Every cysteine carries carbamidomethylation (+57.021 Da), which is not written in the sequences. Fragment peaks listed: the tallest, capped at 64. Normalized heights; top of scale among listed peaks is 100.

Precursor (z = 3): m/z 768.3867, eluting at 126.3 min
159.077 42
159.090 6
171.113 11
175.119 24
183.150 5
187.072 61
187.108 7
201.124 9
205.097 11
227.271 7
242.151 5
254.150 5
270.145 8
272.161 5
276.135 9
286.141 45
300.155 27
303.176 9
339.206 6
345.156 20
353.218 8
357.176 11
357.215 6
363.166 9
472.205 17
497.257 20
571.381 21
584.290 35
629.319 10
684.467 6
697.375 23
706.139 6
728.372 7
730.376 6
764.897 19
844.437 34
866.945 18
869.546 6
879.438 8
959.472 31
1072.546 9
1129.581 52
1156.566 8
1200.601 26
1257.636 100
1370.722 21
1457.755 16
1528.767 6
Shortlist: {"DALGDVGFASIGAGLDFLSGHQR": 0.99}
Modified residues: none
Formula: C101H155N29O33
Calculated monoisotopic mass: 2302.1342 Da
Cleavages seen: 19 of 22
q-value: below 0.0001
Residues the ladder does not order: D1-A2, G7-F8, G20-H21
Fragment annotation:
175.12,y1
303.18,y2
497.26,y4
584.29,y5
697.38,y6
844.44,y7
959.47,y8
1072.55,y9
1129.58,y10
1200.60,y11
1257.64,y12
629.32,y12^2
1370.72,y13
1457.76,y14
1528.77,y15
764.90,y15^2
866.95,y17^2
187.07,b2
300.16,b3
357.18,b4
472.21,b5
1156.57,b13-18
159.08,a2
272.16,a3
171.11,internal-LG
201.12,internal-SI
205.10,internal-GF
242.15,internal-ALG
276.14,internal-GFA
286.14,internal-LGD
363.17,internal-GFAS

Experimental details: The sample originates from Paracoccus denitrificans PD1222. Experimental condition: strain: PD1222; material: cells; time: mid-exponential phase; extract: SDS lysate, tryptic peptides (SP3). Digest: trypsin. MS/MS acquired on Q Exactive.